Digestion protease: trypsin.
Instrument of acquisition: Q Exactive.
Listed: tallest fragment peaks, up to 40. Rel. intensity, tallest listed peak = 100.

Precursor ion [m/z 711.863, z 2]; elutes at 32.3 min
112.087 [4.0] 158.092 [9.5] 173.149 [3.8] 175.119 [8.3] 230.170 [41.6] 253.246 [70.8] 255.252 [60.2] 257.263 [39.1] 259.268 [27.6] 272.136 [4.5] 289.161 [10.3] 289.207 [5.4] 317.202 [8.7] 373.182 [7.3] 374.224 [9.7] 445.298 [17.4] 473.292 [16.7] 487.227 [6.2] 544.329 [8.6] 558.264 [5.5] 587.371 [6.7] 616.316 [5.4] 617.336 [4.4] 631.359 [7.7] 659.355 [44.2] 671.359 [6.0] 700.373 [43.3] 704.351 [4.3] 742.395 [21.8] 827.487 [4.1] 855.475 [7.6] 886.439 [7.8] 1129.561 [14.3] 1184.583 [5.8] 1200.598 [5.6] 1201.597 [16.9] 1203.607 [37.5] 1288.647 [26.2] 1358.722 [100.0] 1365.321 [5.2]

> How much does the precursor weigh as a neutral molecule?
(m/z − 1.00728) × 2 = 1421.711 Da.

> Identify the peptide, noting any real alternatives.
[+229.1629]-SGVADM[+15.9949]LNTGGR - firm

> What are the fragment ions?
659.355: b5, 700.373: y7-CH4SO, 230.170: cleaved tag, 742.395: b6-CH4SO, 445.298: a3, 473.292: b3, 289.161: y3, 374.224: b2, 158.092: y1-NH3, 317.202: b1, 544.329: b4, 175.119: y1, 886.439: y9-CH4SO, 631.359: a5, 855.475: b7-CH4SO, 373.182: y4-NH3, 487.227: y5-NH3, 289.207: a1, 272.136: y3-NH3, 617.336: y6, 112.087: imm(R-NH3)

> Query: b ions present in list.
b1, b2, b3, b4 and b5.

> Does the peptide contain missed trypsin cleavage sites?
Zero missed sites.